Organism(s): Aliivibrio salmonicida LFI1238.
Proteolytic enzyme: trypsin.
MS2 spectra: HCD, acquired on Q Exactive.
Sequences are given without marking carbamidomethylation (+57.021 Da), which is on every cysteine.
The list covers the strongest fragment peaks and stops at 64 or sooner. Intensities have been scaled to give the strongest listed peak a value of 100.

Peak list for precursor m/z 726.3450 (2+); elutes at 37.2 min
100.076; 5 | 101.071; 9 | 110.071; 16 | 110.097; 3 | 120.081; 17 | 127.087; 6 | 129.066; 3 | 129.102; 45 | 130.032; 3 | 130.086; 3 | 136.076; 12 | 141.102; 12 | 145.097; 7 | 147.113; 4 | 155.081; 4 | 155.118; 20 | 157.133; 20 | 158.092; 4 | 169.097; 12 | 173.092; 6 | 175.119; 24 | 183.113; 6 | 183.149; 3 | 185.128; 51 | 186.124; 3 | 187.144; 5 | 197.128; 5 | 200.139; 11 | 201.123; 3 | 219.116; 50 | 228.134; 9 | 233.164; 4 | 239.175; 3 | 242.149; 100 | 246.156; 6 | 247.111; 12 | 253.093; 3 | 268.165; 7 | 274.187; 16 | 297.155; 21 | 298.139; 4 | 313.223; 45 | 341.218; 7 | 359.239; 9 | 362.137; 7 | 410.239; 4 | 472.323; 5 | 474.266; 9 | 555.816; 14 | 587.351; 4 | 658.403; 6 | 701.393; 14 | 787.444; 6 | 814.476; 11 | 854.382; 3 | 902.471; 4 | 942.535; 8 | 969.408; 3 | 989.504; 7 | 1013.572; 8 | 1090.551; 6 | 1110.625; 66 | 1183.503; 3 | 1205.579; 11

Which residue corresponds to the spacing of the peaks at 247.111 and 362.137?
The match is aspartate (D): gap 115.026, residue mass 115.027.

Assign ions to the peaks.
219.116 -> a2 | 175.119 -> y1 | 247.111 -> b2 | 1205.579 -> y10 | 359.239 -> y3 | 362.137 -> b3 | 989.504 -> y8 | 1090.551 -> y9 | 246.156 -> y2 | 183.113 -> b2-CH4SO | 658.403 -> y5 | 787.444 -> y6 | 472.323 -> y4 | 298.139 -> b3-CH4SO | 902.471 -> y7 | 158.092 -> y1-NH3

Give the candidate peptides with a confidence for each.
M(+15.99)VDTSDEWILAR
P(correct): 0.99
Another precursor seems to contribute: IAGVPAQINIAEVR/2 at m/z 725.92, with 185.128 -> b2 | 242.149 -> b3 | 274.187 -> y2 | 341.218 -> b4 | 474.266 -> y4 | 587.351 -> y5 | 701.393 -> y6 | 814.476 -> y7 | 942.535 -> y8 | 1013.572 -> y9 | 1110.625 -> y10